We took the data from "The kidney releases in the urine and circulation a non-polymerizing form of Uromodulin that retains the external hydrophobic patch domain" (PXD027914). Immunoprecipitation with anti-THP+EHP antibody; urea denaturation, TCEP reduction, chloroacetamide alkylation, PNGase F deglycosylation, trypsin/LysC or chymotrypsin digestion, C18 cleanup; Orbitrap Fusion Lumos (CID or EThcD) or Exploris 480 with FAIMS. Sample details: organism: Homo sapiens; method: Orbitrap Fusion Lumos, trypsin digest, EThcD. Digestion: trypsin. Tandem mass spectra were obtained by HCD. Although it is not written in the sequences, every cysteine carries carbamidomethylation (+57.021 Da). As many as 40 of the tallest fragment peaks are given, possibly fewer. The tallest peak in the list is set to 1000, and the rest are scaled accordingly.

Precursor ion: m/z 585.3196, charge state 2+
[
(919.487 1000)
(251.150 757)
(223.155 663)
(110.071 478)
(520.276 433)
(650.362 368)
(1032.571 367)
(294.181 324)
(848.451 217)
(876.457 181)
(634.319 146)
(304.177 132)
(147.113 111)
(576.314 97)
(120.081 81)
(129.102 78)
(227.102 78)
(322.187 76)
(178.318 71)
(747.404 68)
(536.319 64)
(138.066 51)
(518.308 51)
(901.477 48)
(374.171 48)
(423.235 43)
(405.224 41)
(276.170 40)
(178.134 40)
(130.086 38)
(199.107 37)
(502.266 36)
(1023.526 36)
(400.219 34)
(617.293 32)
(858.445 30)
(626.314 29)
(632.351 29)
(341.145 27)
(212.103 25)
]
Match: HLATINPEFK - 99%
Calculated mass: 1168.6241 Da
Error: +0.5 ppm
Bond coverage: 8 of 9
Neutral mass: 1168.625 Da
Order not shown by the fragments: P7-E8
Peaks accounted for: {"147.113": "y1", "294.181": "y2", "520.276": "y4", "634.319": "y5", "848.451": "y7", "919.487": "y8", "1032.571": "y9", "251.150": "b2", "322.187": "b3", "423.235": "b4", "536.319": "b5", "650.362": "b6", "876.457": "b8", "1023.526": "b9", "129.102": "y1-18", "130.086": "y1-17", "276.170": "y2-18", "502.266": "y4-18", "617.293": "y5-17", "901.477": "y8-18", "304.177": "b3-18", "405.224": "b4-18", "518.308": "b5-18", "632.351": "b6-18", "858.445": "b8-18", "223.155": "a2", "576.314": "parent-18^2", "199.107": "PE-28 internal", "212.103": "NP internal", "227.102": "PE internal", "341.145": "NPE internal", "374.171": "PEF internal", "400.219": "ATIN internal", "110.071": "Imm-H", "120.081": "Imm-F"}